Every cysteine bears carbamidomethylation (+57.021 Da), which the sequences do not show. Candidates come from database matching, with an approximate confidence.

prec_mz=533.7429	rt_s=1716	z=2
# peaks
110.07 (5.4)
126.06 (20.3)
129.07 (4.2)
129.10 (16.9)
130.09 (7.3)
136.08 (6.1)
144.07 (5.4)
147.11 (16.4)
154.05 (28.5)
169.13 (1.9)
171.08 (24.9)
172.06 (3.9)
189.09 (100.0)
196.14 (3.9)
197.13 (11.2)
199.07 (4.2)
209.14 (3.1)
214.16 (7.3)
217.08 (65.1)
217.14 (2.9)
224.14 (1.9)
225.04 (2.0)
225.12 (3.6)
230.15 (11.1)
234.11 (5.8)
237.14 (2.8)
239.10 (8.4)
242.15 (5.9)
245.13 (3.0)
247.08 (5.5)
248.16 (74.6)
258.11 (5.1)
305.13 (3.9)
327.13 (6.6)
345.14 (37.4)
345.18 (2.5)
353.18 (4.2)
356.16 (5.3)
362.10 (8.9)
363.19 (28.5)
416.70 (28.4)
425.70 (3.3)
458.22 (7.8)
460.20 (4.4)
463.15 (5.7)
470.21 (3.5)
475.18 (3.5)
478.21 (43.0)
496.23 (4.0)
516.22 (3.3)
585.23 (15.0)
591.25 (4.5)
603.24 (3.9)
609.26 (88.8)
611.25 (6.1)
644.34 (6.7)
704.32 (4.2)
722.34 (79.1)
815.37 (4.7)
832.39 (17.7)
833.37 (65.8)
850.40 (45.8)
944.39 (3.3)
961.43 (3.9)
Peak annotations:
mz,ion
189.09,a2
609.26,y5
722.34,y6
248.16,y2
833.37,y7-NH3
217.08,b2
850.40,y7
478.21,y4
345.14,b3
363.19,y3
416.70,y7-H2O 2+
832.39,y7-H2O
129.10,y1-H2O
147.11,y1
230.15,y2-H2O
362.10,MN[+0.9840]D internal
458.22,b4
130.09,y1-NH3
214.16,QL-CO internal
327.13,b3-H2O
242.15,QL internal
463.15,MN[+0.9840]DT internal
247.08,MN[+0.9840] internal
258.11,EQ internal
591.25,y5-H2O
460.20,y4-H2O
199.07,b2-H2O
305.13,y5 2+
961.43,y8-H2O
475.18,LMN[+0.9840]D internal
425.70,y7 2+
245.13,LM internal
217.14,LM-CO internal
345.18,y3-H2O
Leading candidate: SEQLMN[+0.9840]DTK - firm
Formula: C42H71N11O19S; Theoretical neutral mass: 1065.4648 Da; Error: +6.0 ppm; Bonds covered: 7 of 8; Protein: Deoxyribonuclease-2-beta (DNASE2B, Q8WZ79); Protein's organism: Homo sapiens; Residues whose order the peaks leave open: S1-E2

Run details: The sample derives from Homo sapiens. The proteins underwent trypsin digestion. Method used for fragmentation: HCD.